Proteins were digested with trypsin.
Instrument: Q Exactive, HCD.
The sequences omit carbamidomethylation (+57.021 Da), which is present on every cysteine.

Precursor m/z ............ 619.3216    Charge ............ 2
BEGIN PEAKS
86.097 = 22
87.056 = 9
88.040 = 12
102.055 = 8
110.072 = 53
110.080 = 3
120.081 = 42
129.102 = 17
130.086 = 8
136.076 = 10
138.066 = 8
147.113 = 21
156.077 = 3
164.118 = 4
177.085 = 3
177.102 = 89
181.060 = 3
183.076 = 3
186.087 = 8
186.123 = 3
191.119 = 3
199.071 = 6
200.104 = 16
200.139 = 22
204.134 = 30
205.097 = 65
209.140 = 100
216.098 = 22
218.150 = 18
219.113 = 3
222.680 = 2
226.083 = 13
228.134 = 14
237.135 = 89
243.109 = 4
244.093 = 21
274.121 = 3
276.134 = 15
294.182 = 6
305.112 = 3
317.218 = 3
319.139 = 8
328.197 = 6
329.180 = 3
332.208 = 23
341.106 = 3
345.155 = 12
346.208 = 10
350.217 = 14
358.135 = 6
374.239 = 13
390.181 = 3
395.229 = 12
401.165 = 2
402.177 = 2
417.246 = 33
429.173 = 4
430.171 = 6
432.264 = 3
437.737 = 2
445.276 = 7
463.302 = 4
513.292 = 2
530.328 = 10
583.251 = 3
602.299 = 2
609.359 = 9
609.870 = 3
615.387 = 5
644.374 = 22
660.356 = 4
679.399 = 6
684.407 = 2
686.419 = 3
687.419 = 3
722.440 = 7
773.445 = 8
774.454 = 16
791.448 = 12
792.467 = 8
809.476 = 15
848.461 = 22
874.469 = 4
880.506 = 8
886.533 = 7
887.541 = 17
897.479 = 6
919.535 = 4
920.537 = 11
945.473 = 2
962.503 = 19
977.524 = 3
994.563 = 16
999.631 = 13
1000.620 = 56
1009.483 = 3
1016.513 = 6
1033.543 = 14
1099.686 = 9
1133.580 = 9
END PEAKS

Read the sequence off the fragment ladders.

The neutral mass of the precursor (m/z 619.3216, 2+) is 1236.629 Da.

y series, C-terminal residue first, counted from water plus a proton (19.018):
y1 147.113: +128.095 = K
y2 218.150: +71.037 = A
y3 346.208: +128.058 = Q
y4 417.246: +71.038 = A
y5 530.328: +113.082 = L/I
y6 644.374: +114.046 = N
y7 791.448: +147.074 = F
y8 848.461: +57.013 = G
y9 962.503: +114.042 = N
y10 1033.543: +71.040 = A
End of the y ladder to MH+: 204.09 = possibly F + G

The b ladder begins at 1.007 (a proton) and is read from the N-terminus:
b2 205.097: +204.090 = possibly F + G
b3 276.134: +71.037 = A
b4 390.181: +114.047 = N

Partial sequence: [gap 204.090]ANGFNLAQAK. Each L may be isoleucine.

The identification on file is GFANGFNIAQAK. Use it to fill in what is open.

204.090 Da is GF, whose residues add up to 204.090.
Whole peptide: calculated 1236.625 Da, measured 1236.629.

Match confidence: 99%
Annotated peaks:
86.097 imm. L/I
87.056 imm. N
120.081 imm. F
129.102 y1-H2O
130.086 y1-NH3
147.113 y1
177.102 a2
200.139 y2-H2O
205.097 b2
218.150 y2
243.109 int(ANG)
276.134 b3
319.139 int(NGF)
328.197 y3-H2O
329.180 y3-NH3
346.208 y3
390.181 b4
417.246 y4
430.171 b5-NH3
530.328 y5
644.374 y6
791.448 y7
848.461 y8
945.473 y9-NH3
962.503 y9
1016.513 y10-NH3
1033.543 y10
Looks chimeric with: HVLLSAGLAGIGK/2 at m/z 618.38, with y2 204.134, b2 237.135, y3 317.218, b3 350.217, y4 374.239, y5 445.276, b4 463.302, y7 615.387, y8 686.419, y10 886.533, b10 919.535